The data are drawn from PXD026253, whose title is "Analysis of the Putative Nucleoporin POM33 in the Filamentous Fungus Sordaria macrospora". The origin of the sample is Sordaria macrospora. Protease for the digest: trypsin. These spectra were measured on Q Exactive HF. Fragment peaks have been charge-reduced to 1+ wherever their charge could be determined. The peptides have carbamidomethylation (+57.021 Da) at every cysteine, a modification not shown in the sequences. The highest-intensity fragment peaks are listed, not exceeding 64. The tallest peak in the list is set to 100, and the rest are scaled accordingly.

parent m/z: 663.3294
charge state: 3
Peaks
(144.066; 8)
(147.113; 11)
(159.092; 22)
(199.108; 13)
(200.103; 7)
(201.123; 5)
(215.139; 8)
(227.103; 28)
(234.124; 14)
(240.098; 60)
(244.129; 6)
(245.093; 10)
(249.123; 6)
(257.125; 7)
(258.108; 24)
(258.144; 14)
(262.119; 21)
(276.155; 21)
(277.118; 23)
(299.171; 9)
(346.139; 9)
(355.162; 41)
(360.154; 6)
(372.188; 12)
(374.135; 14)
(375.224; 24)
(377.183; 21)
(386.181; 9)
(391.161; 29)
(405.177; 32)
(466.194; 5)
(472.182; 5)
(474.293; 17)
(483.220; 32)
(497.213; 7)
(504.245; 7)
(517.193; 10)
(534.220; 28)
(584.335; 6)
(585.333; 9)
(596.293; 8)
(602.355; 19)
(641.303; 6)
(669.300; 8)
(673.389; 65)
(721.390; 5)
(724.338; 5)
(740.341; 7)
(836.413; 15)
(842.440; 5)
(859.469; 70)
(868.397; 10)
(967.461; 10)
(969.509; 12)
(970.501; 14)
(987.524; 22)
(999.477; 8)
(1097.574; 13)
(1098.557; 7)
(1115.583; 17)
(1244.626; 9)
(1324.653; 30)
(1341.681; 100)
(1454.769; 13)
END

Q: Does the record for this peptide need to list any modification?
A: Yes, list acetylation on the N-terminus.

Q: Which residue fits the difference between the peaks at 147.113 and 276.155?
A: The gap amounts to 129.042; the matching residue is glutamate (E) at residue mass 129.043.

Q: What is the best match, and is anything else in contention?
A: {"(ac)-TNFEIPEQQWAQVVEK": "secure"}

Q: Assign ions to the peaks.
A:
mz,ion
1341.681,y_11
859.469,y_7
673.389,y_6
240.098,b_2-H2O
355.162,int PEQ
405.177,b_3
483.220,int PEQQ
1324.653,y_11-NH3
391.161,int NFE
534.220,b_4
227.103,int PE
375.224,y_3
258.108,b_2
277.118,int FE
159.092,W immonium
987.524,y_8
262.119,int NF
276.155,y_2
377.183,a_3
602.355,y_5
474.293,y_4
1115.583,y_9
234.124,int NF-CO
970.501,y_8-NH3
258.144,y_2-H2O
199.108,int PE-CO
1454.769,y_12
1097.574,y_9-H2O
969.509,y_8-H2O
147.113,y_1
517.193,b_4-NH3
1244.626,y_10
386.181,int QWA
299.171,int AQV
669.300,int PEQQW
144.066,b_1
504.245,int NFEI
200.103,int AQ
257.125,int QQ
740.341,int PEQQWA
1098.557,y_9-NH3
249.123,int FE-CO
584.335,y_5-H2O
842.440,y_7-NH3

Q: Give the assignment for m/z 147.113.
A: Ion: y_1. m/z: 147.113. Corresponds to the last residue (K), charge 1+.

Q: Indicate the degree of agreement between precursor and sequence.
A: The computed m/z is 663.3302; the error is therefore -1.2 ppm.